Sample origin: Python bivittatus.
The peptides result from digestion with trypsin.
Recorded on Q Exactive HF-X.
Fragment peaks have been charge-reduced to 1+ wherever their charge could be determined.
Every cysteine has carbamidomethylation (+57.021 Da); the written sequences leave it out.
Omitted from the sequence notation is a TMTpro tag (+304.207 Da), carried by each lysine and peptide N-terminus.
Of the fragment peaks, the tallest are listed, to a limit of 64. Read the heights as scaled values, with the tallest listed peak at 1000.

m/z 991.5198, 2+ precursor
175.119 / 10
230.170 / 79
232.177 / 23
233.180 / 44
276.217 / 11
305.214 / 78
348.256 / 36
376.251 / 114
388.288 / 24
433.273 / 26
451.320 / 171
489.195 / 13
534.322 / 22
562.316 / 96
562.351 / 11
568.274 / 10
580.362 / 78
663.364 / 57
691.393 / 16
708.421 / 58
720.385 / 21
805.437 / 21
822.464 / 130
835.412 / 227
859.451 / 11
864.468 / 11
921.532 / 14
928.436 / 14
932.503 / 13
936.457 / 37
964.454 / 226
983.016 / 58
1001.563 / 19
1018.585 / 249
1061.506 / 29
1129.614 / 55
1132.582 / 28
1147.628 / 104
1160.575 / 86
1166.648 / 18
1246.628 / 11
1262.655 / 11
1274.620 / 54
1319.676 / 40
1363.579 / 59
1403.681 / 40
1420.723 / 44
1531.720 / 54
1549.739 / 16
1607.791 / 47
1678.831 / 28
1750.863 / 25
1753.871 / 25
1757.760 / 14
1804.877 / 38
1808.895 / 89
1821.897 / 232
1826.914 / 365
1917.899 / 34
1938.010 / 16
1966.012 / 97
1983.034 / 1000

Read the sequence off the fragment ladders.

Precursor m/z 991.5198 at 2+ works out to 1981.025 Da neutral mass.

y ladder as read from the C-terminus, with water plus a proton (19.018) as the base:
y1 451.320: +432.302 = K(+304.21)
y2 580.362: +129.042 = E
y3 708.421: +128.059 = Q
y4 822.464: +114.043 = N
y5 921.532: +99.068 = V
y6 1018.585: +97.053 = P
y7 1147.628: +129.043 = E
y8 1262.655: +115.027 = D
y9 1319.676: +57.021 = G
y10 1420.723: +101.047 = T
Step from the final y ion to the whole peptide (MH+): 561.31 = a gap that fits A + W, or C(+57.02) + P, or E + Q, after taking off the terminal +304.21 (order open)

Beginning at a proton (1.007), read the b ions from the N-terminus:
b1 376.251: +375.244 = A with the terminal +304.21
b2 433.273: +57.022 = G
b3 562.316: +129.043 = E
b4 663.364: +101.048 = T
b5 720.385: +57.021 = G
b6 835.412: +115.027 = D
b7 964.454: +129.042 = E
b8 1061.506: +97.052 = P
b9 1160.575: +99.069 = V
b10 1274.620: +114.045 = N
b12 1531.720: +257.100 = a gap that fits A + W, or C(+57.02) + P, or E + Q (order open)
Between the last b ion and the whole peptide (MH+ - H2O): 432.30 = K(+304.21)

So the match is AGETGDEPVNQEK, and its mass works out to 1981.025 Da.

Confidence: very high
Fragment ions: 305.214 whole tag | 348.256 a1 | 376.251 b1 | 433.273 b2 | 451.320 y1 | 534.322 a3 | 562.316 b3 | 562.351 y2-18 | 568.274 internal PVNQE | 580.362 y2 | 663.364 b4 | 691.393 y3-17 | 708.421 y3 | 720.385 b5 | 805.437 y4-17 | 822.464 y4 | 835.412 b6 | 921.532 y5 | 936.457 a7 | 964.454 b7 | 1001.563 y6-17 | 1018.585 y6 | 1061.506 b8 | 1129.614 y7-18 | 1132.582 a9 | 1147.628 y7 | 1160.575 b9 | 1246.628 a10 | 1262.655 y8 | 1274.620 b10 | 1319.676 y9 | 1420.723 y10 | 1531.720 b12